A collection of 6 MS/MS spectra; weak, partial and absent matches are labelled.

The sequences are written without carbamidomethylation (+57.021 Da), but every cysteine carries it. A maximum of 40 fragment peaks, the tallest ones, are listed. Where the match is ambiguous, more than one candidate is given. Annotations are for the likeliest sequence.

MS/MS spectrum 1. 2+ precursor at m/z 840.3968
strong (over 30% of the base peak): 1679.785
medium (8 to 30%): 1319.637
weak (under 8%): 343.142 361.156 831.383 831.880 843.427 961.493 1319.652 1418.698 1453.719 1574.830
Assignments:
- y10, 1319.64
- y11, 1418.70
- b3, 361.16
- b3-H2O, 343.14
- prec-H2O(2+), 831.38
- prec-NH3(2+), 831.88
- prec, 1679.79
Call: CTVPFDK[+86.0368]ETGFHR (30%) or another sequence or form (70%)

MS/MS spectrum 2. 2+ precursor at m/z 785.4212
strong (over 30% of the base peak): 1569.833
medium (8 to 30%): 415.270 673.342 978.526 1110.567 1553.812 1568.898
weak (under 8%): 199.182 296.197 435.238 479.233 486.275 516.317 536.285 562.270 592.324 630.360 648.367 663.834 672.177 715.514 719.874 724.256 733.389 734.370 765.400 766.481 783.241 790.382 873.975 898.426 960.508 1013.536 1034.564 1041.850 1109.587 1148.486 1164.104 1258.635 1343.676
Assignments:
- y4, 536.29
- y7, 978.53
- y8, 1109.59
- y10, 1343.68
- b5, 592.32
- b8, 1034.56
- y7-H2O, 960.51
- y10-NH3(2+), 663.83
- y11-H2O(2+), 719.87
- b3-H2O, 296.20
- b10-H2O, 1258.64
- a2, 199.18
- int LSFM, 479.23
Call: LLSFMK[+86.0368]DLNQFK (35%) or another sequence or form (65%)

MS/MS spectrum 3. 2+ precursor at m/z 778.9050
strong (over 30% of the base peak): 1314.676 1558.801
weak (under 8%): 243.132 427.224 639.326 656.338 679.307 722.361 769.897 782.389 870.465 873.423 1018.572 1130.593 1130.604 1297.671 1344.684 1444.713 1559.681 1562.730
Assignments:
- y5, 656.34
- y6, 870.47
- y8, 1130.59
- y10, 1314.68
- y11(2+), 722.36
- b2, 243.13
- b4, 427.22
- y5-NH3, 639.33
- y10-NH3, 1297.67
- prec-H2O(2+), 769.90
Call: IEPSPYK[+86.0368]FTFNK (40%) or another sequence or form (60%)

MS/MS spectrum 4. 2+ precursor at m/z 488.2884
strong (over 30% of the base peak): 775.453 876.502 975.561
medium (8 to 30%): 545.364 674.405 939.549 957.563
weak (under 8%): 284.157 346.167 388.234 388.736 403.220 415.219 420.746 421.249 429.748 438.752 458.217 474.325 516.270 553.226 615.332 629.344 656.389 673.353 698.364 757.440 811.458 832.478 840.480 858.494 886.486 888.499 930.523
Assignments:
- y3, 474.33
- y4, 545.36
- y5, 674.41
- y6, 775.45
- y6(2+), 388.23
- y7, 876.50
- y7(2+), 438.75
- y5-H2O, 656.39
- y6-H2O, 757.44
- y7-H2O, 858.49
- y7-H2O(2+), 429.75
- b3-H2O, 284.16
- b6-H2O, 698.36
- b7-H2O, 811.46
- int EAK[+86.0368], 415.22
Call: VTTEAK[+86.0368]LK (85%) or another sequence or form (15%)

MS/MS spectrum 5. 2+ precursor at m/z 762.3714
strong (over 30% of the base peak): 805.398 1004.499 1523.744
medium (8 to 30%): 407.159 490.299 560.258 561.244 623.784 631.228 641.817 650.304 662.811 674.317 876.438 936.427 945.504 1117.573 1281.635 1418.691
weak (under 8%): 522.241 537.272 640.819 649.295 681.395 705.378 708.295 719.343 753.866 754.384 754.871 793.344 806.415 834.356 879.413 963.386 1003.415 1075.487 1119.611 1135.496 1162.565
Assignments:
- y3, 490.30
- y6, 805.40
- y7, 876.44
- y8, 1004.50
- y9, 1117.57
- y10(2+), 640.82
- b3, 407.16
- b6, 719.34
- b7, 834.36
- b10, 1135.50
- prec-NH3(2+), 753.87
Call: NEYLQADEATK[+86.0368]R (90%)

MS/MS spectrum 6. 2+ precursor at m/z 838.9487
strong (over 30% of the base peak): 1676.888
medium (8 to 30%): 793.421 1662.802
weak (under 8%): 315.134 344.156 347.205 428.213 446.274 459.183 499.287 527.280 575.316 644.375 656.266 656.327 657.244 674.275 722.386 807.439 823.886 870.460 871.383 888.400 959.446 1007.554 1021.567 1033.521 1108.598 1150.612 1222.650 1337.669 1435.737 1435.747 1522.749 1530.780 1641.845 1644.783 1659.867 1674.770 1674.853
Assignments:
- y5, 644.38
- y6, 807.44
- y7, 1021.57
- y8, 1150.61
- y11, 1435.75
- b4, 428.21
- b5, 527.28
- b6, 656.33
- b7, 870.46
- b8, 1033.52
- b12, 1530.78
- y4-NH3, 499.29
- prec, 1676.89
Call: LQGEVEK[+86.0368]YQQLQK (40%) or another sequence or form (60%)

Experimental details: The sample derives from Mus musculus. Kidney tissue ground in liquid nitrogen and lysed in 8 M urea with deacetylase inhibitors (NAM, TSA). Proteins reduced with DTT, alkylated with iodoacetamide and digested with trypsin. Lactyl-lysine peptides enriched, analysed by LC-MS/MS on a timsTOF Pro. Protease used: trypsin. The measurements were made on timsTOF Pro. Fragments with a clear isotope pattern were recalculated as singly charged ions.